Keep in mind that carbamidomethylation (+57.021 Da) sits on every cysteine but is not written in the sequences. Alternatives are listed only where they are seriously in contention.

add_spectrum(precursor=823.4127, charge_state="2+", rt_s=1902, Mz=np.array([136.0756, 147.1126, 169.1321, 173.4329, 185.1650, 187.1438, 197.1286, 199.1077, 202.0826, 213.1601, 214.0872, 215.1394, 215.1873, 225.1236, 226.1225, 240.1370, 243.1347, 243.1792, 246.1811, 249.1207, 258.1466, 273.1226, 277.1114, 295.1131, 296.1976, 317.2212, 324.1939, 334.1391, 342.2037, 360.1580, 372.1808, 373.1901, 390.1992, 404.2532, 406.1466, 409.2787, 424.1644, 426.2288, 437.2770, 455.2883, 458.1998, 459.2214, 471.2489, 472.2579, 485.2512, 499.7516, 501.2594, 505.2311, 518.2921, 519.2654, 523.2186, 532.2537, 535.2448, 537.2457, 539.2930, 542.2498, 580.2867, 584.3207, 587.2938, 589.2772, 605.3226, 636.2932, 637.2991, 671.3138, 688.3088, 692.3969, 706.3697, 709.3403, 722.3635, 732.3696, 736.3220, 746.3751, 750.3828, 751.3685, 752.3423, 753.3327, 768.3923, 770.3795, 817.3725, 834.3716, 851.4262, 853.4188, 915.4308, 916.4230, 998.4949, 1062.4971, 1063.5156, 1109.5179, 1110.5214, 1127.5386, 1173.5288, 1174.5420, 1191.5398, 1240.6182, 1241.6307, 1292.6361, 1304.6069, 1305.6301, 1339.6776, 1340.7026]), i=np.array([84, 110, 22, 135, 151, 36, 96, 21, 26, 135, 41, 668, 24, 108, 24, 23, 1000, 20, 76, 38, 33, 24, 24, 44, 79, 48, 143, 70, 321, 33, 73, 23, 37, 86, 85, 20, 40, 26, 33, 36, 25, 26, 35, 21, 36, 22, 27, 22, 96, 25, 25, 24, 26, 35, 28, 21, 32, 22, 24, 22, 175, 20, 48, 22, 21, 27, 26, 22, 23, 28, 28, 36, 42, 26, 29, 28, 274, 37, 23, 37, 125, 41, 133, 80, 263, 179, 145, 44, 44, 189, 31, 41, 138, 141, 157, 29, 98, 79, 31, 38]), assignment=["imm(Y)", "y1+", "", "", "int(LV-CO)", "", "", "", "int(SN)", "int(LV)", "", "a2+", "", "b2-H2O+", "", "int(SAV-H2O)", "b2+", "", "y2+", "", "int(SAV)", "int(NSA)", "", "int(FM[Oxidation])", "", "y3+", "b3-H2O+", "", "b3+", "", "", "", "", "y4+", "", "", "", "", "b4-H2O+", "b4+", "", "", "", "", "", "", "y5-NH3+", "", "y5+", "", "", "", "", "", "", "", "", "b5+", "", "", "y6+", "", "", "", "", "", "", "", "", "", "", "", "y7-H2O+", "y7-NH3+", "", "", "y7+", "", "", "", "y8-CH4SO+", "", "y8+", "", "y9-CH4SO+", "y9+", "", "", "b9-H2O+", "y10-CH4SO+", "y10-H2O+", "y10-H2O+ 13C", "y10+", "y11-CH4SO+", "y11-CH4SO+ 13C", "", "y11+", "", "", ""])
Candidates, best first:
* ELVLEFM[Oxidation]YSNSAVK (confidence 0.99)
Intensity explained: 69%
Bonds covered: 12 of 13
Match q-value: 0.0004
Species: Fusobacterium nucleatum
Precursor neutral mass: 1644.811 Da
Residues the ladder does not order: E1-L2

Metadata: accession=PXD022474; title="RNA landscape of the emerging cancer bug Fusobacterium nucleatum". In terms of species, the sample is from Fusobacterium nucleatum subsp. nucleatum ATCC 23726. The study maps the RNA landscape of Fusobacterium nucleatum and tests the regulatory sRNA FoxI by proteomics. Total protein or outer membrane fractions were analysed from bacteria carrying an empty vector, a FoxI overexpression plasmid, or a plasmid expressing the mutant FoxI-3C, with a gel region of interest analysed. Recorded for this sample: strain: ATCC 23726. Proteolysis was carried out with trypsin. Acquisition details: instrument Orbitrap Fusion, fragmentation HCD.